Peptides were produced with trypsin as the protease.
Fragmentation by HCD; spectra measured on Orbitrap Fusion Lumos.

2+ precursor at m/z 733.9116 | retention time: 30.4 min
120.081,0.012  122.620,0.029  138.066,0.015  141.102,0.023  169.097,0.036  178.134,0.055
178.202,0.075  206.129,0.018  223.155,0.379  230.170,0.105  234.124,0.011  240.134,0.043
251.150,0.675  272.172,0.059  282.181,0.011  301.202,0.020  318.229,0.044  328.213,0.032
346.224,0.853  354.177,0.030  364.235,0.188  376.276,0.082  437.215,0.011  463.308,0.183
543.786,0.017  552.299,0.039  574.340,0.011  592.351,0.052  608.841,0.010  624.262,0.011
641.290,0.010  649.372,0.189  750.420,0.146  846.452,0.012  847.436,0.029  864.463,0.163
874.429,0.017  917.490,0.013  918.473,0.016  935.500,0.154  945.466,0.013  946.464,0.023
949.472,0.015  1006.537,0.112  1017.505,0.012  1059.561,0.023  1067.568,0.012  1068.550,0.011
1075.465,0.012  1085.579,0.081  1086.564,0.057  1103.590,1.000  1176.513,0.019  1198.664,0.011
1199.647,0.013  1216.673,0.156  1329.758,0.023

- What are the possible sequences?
  #1 HLIPAANTGESK(tmt) | 0.99

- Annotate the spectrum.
  141.10 PA-28 internal | 169.10 PA internal | 223.16 a2 | 230.17 cleaved tag | 240.13 PAA internal | 251.15 b2 | 282.18 IPA internal | 346.22 b3-18 | 354.18 PAAN internal | 364.24 b3 | 376.28 y1 | 463.31 y2 | 543.79 y9-17(2+) | 552.30 y9(2+) | 574.34 y3-18 | 592.35 y3 | 608.84 y10(2+) | 649.37 y4 | 750.42 y5 | 846.45 y6-18 | 847.44 y6-17 | 864.46 y6 | 917.49 y7-18 | 918.47 y7-17 | 935.50 y7 | 1006.54 y8 | 1085.58 y9-18 | 1086.56 y9-17 | 1103.59 y9 | 1198.66 y10-18 | 1199.65 y10-17 | 1216.67 y10 | 1329.76 y11

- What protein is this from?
  14-3-3 protein epsilon (Ywhae, P62259), residues 107 to 118.

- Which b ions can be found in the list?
  b2 and b3.

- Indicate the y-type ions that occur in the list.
  y1, y2, y3, y4, y5, y6, y7, y8, y9, y10 and y11.